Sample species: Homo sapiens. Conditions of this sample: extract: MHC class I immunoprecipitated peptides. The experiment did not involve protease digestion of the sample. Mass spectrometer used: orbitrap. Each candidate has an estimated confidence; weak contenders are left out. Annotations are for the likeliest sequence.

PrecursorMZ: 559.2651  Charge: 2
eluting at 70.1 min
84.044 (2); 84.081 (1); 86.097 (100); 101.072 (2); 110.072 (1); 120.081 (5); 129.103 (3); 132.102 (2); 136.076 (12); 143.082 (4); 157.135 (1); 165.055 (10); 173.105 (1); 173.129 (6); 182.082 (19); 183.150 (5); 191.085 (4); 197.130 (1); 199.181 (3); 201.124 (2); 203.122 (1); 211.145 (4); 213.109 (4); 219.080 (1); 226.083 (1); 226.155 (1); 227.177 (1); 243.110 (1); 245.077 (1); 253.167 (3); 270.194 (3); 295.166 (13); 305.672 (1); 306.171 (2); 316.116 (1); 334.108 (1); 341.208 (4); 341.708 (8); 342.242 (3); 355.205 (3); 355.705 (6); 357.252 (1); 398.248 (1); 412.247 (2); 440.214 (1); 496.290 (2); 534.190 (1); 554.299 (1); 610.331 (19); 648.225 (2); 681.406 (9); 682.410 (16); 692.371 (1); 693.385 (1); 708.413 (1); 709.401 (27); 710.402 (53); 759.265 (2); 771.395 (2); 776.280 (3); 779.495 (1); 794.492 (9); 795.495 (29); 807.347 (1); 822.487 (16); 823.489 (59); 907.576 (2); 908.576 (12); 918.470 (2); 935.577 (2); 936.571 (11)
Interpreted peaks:
mz,ion
132.10,y1
342.24,y3
219.08,b2
334.11,b3
534.19,b5
648.23,b6
776.28,b7
227.18,y2-H2O
759.27,b7-NH3
191.09,a2
316.12,internal-DEA
84.04,imm(E-H2O)
86.10,imm(L/I)
101.07,imm(Q)
Leading candidate: SMDEANQPLL
Estimated confidence: firm
Close rivals: n/a
Precursor mass error: +3.1 ppm | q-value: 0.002 | Species: Homo sapiens | Order not fixed by the main ion series: S1-M2, E4-A5, P8-L9